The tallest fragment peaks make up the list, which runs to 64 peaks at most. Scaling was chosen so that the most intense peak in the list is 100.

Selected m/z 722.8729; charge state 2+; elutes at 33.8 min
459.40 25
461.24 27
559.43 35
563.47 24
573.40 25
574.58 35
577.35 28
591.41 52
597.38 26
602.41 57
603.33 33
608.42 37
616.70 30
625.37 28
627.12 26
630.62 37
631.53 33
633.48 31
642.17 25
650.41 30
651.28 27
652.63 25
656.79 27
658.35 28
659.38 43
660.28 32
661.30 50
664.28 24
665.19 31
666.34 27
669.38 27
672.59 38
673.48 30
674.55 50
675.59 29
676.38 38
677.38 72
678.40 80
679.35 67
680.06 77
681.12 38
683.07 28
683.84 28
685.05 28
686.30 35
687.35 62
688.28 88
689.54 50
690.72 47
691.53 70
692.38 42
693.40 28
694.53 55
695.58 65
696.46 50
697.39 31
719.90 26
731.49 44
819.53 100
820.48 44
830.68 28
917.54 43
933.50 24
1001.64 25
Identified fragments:
602.41: y5
731.49: y6 +E
830.68: y7 +V
917.54: y8 +S
459.40: y8^2
597.38: b6-18
Suggested sequence: LALDDSVEGNQKR
Confidence: 0.90
Modified residues: none; Formula: C59H101N19O23; Precursor error: -0.4 ppm; Bond coverage: 4 of 12; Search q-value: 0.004; Neutral mass: 1443.731 Da; Residues whose order the peaks leave open: L1-D5, G9-R13

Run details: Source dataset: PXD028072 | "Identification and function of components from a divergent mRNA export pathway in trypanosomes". Material from Trypanosoma cruzi Dm28c was analysed. Sample details: strain: Dm28c; genotype: wild type. Digestion enzyme: trypsin. Run on LTQ Orbitrap XL ETD. Fragment m/z values are accurate only to about 0.5.